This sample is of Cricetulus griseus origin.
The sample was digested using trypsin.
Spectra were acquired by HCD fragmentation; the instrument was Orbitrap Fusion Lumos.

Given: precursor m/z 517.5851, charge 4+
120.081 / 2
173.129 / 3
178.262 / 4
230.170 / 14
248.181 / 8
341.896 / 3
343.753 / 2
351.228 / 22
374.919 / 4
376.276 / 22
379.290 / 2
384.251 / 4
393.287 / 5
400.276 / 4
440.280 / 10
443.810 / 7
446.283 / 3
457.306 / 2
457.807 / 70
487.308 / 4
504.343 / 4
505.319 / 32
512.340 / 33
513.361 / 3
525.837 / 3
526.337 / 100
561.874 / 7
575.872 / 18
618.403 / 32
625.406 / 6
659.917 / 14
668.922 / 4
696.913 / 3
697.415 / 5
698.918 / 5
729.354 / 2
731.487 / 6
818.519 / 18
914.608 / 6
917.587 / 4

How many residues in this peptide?
12 residues in total.

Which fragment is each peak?
376.276: y1, 505.319: y2, 618.403: y3, 731.487: y4, 818.519: y5, 917.587: y6, 343.753: b2(2+), 393.287: b3(2+), 914.608: b4, 457.807: b4(2+), 526.337: b5(2+), 351.228: b5(3+), 575.872: b6(2+), 384.251: b6(3+), 625.406: b7(2+), 668.922: b8(2+), 446.283: b8(3+), 487.308: y2-H2O, 659.917: b8-H2O(2+), 230.170: tag ion

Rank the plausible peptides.
[+229.1629]-VK[+229.1629]VEHVVSILEK[+229.1629] [99%]

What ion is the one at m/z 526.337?
m/z 526.337 is b5(2+): the first 5 residues (VKVEH), charge 2+.

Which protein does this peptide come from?
UDP-glucose:glycoprotein glucosyltransferase 1 (Uggt1, A0A9J7EYJ7), residues 594 to 605; it is shared, with other genes numbering 1.

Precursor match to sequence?
The theoretical m/z is 517.5841, which gives an error of +2.0 ppm.